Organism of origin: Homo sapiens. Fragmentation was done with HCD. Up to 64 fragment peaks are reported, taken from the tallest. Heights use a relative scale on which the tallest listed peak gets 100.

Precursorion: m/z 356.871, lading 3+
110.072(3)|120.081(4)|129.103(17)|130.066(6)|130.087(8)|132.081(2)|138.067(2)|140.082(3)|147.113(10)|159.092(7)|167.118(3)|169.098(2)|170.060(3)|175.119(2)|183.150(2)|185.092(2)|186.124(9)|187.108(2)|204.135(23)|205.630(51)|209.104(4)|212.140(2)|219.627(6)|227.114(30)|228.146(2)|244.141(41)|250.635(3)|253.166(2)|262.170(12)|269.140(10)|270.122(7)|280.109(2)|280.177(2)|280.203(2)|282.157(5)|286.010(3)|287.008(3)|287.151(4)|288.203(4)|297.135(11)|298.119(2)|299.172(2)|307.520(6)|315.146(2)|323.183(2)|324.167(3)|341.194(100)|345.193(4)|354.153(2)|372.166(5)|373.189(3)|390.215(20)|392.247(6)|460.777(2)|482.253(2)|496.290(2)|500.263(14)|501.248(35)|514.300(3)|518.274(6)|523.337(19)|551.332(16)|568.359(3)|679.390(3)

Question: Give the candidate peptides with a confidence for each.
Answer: SRPPLQWGK - 0.99

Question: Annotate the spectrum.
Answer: y1-H2O at 129.10; y1-NH3 at 130.09; y1 at 147.11; Imm-W at 159.09; y2-H2O at 186.12; y2-NH3 at 187.11; y2 at 204.14; b4^2 at 219.63; b2-NH3 at 227.11; b2 at 244.14; internal-QW-CO at 287.15; internal-QW at 315.15; b3-H2O at 323.18; b3-NH3 at 324.17; b3 at 341.19; internal-QWG at 372.17; y3-NH3 at 373.19; y3 at 390.22; y4-H2O at 500.26; y4-NH3 at 501.25; y4 at 518.27; a5 at 523.34; b5 at 551.33; b6 at 679.39

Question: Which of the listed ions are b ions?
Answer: b2, b3, b4, b5 and b6.

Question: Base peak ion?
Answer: Assignment for m/z 341.194: b3, i.e. the first 3 residues (SRP), charge 1+.